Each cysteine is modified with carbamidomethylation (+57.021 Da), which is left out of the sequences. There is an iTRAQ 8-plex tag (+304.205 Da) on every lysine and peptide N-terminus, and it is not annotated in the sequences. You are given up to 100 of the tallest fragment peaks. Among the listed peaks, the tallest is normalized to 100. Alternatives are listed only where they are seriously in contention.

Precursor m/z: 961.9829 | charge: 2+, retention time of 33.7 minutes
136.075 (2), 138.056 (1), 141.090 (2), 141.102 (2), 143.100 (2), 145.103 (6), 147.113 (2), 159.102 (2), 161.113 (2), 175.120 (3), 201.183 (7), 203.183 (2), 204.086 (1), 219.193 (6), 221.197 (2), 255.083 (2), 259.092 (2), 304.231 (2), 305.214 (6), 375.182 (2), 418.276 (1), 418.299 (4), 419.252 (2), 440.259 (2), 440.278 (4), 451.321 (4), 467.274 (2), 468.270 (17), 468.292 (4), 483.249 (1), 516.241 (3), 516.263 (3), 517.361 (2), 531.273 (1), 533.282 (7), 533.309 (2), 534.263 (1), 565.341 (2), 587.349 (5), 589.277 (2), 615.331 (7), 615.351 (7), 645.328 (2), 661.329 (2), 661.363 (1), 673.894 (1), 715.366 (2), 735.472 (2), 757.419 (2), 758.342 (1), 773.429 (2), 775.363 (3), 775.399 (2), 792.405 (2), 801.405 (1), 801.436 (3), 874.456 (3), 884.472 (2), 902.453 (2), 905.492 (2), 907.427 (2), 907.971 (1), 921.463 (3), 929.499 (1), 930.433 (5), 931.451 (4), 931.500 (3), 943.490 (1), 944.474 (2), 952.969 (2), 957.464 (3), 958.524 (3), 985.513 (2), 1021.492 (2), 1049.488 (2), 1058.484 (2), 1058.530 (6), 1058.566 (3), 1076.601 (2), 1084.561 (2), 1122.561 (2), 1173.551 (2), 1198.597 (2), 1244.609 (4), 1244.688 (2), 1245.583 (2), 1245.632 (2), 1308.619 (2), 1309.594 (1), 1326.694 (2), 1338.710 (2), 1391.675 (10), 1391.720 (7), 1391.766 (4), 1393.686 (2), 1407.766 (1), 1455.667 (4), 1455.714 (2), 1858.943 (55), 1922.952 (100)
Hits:
  YFWTM[Oxidation]VNQPNFR	99%
Modified residues: oxidation on M5
Elemental formula: C83[13C]7H127N22[15N]O22S
Share of listed intensity explained: 44%
Order not shown by the fragments: P9-F11
Peaks accounted for: 1922.952 -> precursor, 468.270 -> b1, 533.282 -> y4, 615.351 -> b2, 305.214 -> tag ion, 587.349 -> a2, 440.278 -> a1, 1455.667 -> y11, 1244.609 -> b7-H2O, 874.456 -> y7, 801.436 -> b3, 175.120 -> y1, 516.263 -> y4-NH3, 661.329 -> y5, 773.429 -> a3, 1049.488 -> b5, 136.075 -> Imm-Y, 985.513 -> b5-CH4SO, 884.472 -> b4-H2O, 1021.492 -> y8, 775.399 -> y6, 1245.583 -> b7-NH3, 1308.619 -> y10, 952.969 -> precursor-H2O++

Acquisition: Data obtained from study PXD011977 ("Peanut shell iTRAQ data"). The sample comes from Arachis hypogaea. Conditions of this sample: run type: fraction series; material: shell; extract: high-pH reversed-phase peptide fraction; itraq channels: mixed treatment conditions. Proteins were subjected to digestion with trypsin. The measurements were made on TripleTOF 5600.